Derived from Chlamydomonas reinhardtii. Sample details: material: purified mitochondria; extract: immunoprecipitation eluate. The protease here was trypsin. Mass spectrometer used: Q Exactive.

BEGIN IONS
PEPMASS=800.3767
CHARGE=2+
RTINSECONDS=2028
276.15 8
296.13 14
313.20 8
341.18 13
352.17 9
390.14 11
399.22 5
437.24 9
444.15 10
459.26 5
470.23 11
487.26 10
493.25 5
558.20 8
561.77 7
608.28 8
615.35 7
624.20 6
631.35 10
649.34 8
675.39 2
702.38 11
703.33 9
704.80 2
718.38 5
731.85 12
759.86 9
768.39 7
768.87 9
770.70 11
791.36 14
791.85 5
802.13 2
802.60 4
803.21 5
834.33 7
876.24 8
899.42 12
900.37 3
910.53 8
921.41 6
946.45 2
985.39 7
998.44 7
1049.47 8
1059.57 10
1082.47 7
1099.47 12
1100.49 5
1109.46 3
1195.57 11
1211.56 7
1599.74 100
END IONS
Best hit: M[Oxidation]KELLSMEEMNTK
Estimated confidence: 0.75
Runners-up: MKELLSM[Oxidation]EEMNTK 0.10
Source protein: Uncharacterized protein (CHLRE_02g077200v5, A0A2K3E093)
Protein positions: 1-13
Taxon: Chlamydomonas reinhardtii
Neutral mass: 1598.739 Da
Fragment matches, taking the likeliest candidate: 493.25 [y4], 1082.47 [y9], 1195.57 [y10], 631.35 [b5], 718.38 [b6], 341.18 [b3-CH4SO], 791.36 [p-H2O 2+], 791.85 [p-NH3 2+], 1599.74 [p]